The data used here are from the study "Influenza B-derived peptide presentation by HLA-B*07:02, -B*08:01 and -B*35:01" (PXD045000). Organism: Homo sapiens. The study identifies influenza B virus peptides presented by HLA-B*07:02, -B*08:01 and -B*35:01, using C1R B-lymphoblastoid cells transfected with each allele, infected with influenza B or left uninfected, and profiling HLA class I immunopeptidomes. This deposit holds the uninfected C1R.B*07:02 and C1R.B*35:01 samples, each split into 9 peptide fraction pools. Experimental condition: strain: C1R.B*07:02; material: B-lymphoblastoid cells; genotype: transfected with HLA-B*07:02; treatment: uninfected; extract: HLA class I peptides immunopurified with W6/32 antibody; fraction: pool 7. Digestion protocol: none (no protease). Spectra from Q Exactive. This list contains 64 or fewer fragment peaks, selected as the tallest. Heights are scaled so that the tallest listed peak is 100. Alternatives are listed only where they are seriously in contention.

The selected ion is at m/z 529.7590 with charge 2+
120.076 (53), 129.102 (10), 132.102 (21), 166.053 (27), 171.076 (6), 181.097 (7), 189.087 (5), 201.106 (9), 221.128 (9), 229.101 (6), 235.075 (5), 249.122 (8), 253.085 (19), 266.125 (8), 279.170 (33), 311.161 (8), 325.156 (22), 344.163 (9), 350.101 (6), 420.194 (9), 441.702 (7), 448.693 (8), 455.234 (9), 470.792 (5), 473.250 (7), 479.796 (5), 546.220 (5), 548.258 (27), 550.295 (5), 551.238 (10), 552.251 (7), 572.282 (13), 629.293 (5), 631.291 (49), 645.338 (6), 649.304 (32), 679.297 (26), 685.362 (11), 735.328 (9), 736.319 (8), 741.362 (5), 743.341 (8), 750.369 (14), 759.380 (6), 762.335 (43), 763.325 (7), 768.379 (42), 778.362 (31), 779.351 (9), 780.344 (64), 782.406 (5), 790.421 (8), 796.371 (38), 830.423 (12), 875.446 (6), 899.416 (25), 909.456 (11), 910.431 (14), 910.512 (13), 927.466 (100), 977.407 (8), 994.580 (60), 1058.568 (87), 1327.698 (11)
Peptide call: MPANHQTFL
Probability: 0.99
Elemental formula: C47H71N13O13S
Explained intensity: 37%
Bond coverage: 8 of 8
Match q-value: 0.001
Protein match: Atos homolog protein A (ATOSA, Q32MH5)
Protein positions: 981-989
Observed mass: 1057.503 Da
Peak identities: y1 (132.102), a2 (201.106), b2 (229.101), y2 (279.170), y8-H2O++ (455.234), int(PANHQ) (548.258), b5 (551.238), y5 (645.338), int(PANHQT) (649.304), b6 (679.297), y6-H2O (741.362), y6 (759.380), b7-H2O (762.335), b7-NH3 (763.325), b7 (780.344), y7 (830.423), y8-H2O (909.456), y8 (927.466)